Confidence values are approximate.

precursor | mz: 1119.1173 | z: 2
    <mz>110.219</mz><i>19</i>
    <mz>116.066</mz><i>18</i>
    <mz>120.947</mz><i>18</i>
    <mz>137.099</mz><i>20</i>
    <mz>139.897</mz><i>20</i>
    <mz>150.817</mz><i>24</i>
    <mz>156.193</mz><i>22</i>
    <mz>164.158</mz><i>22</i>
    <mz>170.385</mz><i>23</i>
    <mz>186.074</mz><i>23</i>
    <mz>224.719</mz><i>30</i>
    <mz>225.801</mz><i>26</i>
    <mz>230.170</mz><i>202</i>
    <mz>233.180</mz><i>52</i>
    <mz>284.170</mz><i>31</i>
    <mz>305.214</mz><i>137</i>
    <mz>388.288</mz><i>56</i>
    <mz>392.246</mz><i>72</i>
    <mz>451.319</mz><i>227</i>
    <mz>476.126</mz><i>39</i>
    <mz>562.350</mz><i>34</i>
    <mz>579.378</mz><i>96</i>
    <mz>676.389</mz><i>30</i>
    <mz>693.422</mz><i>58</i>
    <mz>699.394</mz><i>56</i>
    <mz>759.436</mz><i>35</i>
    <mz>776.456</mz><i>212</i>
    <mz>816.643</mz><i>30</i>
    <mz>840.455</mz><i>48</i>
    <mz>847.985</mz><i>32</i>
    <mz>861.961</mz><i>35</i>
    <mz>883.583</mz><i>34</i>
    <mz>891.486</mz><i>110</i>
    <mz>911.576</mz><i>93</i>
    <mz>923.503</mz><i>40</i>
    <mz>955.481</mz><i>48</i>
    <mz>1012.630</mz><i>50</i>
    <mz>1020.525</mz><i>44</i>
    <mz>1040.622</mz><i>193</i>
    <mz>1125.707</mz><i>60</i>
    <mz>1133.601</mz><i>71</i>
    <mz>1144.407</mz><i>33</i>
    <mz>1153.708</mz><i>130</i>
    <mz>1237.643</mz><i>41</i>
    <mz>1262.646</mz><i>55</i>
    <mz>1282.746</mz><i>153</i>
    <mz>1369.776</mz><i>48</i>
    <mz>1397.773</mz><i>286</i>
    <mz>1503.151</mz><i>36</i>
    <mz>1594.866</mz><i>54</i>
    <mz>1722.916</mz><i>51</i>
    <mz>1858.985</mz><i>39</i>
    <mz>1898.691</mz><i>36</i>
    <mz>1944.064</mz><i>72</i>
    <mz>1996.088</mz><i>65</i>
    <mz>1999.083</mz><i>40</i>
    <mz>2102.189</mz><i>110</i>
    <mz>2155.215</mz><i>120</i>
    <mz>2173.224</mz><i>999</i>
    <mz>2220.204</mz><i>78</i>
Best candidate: [TMTpro]-SSK[TMTpro]ELEDM[Oxidation]NQK[TMTpro] - high, 99%
Mods: a TMTpro tag on the N-terminus, a TMTpro tag on K3, oxidation on M8 and a TMTpro tag on K11; Chemical formula: C76[13C]21H164N18[15N]6O32S; Error: +0.4 ppm; Cleavages seen: 9 of 10; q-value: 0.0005; Precursor neutral mass: 2236.220 Da; Residues the ladder does not order: S2-K3
Peak assignments: 305.21 = whole tag, 392.25 = b1, 451.32 = y1, 562.35 = y2-NH3, 579.38 = y2, 676.39 = y3-NH3, 693.42 = y3, 699.39 = b7 2+, 776.46 = y4-CH4SO, 840.46 = y4, 883.58 = a3, 891.49 = y5-CH4SO, 911.58 = b3, 923.50 = y10 2+, 955.48 = y5, 1012.63 = a4, 1020.53 = y6-CH4SO, 1040.62 = b4, 1125.71 = a5, 1153.71 = b5, 1262.65 = y8-CH4SO, 1282.75 = b6, 1369.78 = a7, 1397.77 = b7, 1722.92 = b10-CH4SO

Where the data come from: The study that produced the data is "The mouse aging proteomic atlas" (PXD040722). Taxon: Mus musculus. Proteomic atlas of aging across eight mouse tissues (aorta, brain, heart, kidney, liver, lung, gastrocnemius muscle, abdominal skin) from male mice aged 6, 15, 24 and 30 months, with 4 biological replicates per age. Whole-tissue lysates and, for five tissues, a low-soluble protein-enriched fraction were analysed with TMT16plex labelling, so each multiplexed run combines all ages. The sample: strain: C57BL/6J; genotype: wild type; mixed in run: ages 6, 15, 24 and 30 months. Proteins were cut into peptides with trypsin. Measurements were performed with Orbitrap Fusion Lumos as the instrument.